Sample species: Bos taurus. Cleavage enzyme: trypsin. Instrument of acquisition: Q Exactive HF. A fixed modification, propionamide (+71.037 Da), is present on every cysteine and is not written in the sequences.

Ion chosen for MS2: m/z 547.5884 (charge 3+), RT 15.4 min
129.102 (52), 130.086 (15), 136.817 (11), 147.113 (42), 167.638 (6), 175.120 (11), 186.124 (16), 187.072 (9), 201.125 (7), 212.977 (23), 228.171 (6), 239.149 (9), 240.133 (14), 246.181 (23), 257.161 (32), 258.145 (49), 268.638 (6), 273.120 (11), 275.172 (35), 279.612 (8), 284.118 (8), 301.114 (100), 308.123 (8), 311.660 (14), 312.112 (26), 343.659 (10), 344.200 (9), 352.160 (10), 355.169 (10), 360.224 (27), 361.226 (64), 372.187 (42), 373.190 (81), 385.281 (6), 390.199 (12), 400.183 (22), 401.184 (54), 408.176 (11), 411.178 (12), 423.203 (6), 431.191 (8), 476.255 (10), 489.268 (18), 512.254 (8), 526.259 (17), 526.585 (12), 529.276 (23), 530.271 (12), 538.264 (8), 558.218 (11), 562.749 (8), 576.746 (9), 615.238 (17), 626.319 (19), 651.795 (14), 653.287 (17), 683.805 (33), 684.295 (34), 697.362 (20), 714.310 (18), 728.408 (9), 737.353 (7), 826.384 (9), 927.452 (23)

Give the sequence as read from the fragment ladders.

With m/z 547.5884 and charge 3+, the precursor has a neutral mass of 1639.743 Da.

Reading from the C-terminal end, the y series starts at water plus a proton (19.018):
y1 147.113: +128.095 = K
y2 275.172: +128.059 = Q
y3 390.199: +115.027 = D
y4 489.268: +99.069 = V
y5 626.319: +137.051 = H
y6 697.362: +71.043 = A
y8 927.452: +230.090 = possibly E + T, or M + V
Last y ion to MH+: 713.30 = a gap (residues unknown)

b ladder as read from the N-terminus, with a proton (1.007) as the base:
b2 312.112: +311.105 = possibly C(+71.04) + H
b3 411.178: +99.066 = V
b4 558.218: +147.040 = M(+15.99)
b5 615.238: +57.020 = G
b6 714.310: +99.072 = V

Result: [311.105 Da]VM[+15.9949]GV[230.090 Da]AHVDQK, incomplete where a mass is shown.

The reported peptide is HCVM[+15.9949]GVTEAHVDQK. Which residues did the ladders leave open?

Gap 311.105 -> HC[+71.0371] (311.105)
Gap 230.090 -> TE (230.090)
Its calculated mass is 1639.745 Da, and the precursor gives 1639.743.

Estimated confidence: firm, 99%
Labelled peaks: y(1) +K (147.113); y(2) +Q (275.172); y(3) +D (390.199); y(4) +V (489.268); y(5) +H (626.319); y(6) +A (697.362); y(8) +TE (927.452); b(2) +HC (312.112); b(3) +V (411.178); b(4) +M[+15.9949] (558.218); b(4)++ (279.612); b(5) +G (615.238); b(5)++ (308.123); b(6) +V (714.310); b(7)++ +T (408.176); b(10)++ +EAH (576.746); b(12)++ +VD (683.805); y(1)-H2O (129.102); y(1)-NH3 (130.086); y(2)-H2O (257.161); y(2)-NH3 (258.145); y(3)-H2O (372.187); a(2) (284.118); parent-CH4SO+++ (526.259); int(HVD) (352.160)